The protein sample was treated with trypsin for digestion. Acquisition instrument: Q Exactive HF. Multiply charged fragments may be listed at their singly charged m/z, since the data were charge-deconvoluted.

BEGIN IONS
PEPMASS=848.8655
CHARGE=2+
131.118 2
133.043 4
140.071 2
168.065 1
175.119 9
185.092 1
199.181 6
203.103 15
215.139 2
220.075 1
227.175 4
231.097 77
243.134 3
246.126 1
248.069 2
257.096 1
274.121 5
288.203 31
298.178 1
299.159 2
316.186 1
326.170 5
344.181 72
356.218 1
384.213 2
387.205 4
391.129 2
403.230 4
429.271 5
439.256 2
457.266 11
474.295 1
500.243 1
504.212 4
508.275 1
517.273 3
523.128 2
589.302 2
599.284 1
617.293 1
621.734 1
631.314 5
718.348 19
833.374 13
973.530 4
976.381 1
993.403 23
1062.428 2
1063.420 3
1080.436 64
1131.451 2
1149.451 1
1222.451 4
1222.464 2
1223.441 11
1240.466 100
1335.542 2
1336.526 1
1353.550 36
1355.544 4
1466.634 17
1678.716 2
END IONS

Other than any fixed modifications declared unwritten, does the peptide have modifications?
Yes. Modification entry: carbamidomethylation on C5 and carbamidomethylation on C7.

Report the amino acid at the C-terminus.
Arginine (R).

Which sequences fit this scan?
TELLC[+57.0215]SC[+57.0215]DSNNDIR
Confidence: almost certain

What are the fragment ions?
175.12 y1
288.20 y2
403.23 y3
517.27 y4
631.31 y5
718.35 y6
833.37 y7
993.40 y8
1080.44 y9
1240.47 y10
1353.55 y11
1466.63 y12
231.10 b2
344.18 b3
457.27 b4
617.29 b5
500.24 y4-NH3
976.38 y8-NH3
1062.43 y9-H2O
1222.46 y10-H2O
1223.44 y10-NH3
1335.54 y11-H2O
1336.53 y11-NH3
326.17 b3-H2O
439.26 b4-H2O
599.28 b5-H2O
203.10 a2
316.19 a3
429.27 a4
589.30 a5
199.18 int(LL-CO)
215.14 int(EL-CO)
220.08 int(C[+57.0215]S-CO)
227.18 int(LL)
243.13 int(EL)
246.13 int(LC[+57.0215]-CO)
248.07 int(C[+57.0215]S)
274.12 int(LC[+57.0215])
356.22 int(ELL)
387.21 int(LLC[+57.0215])
523.13 int(C[+57.0215]SC[+57.0215]D)
133.04 C(cam) immonium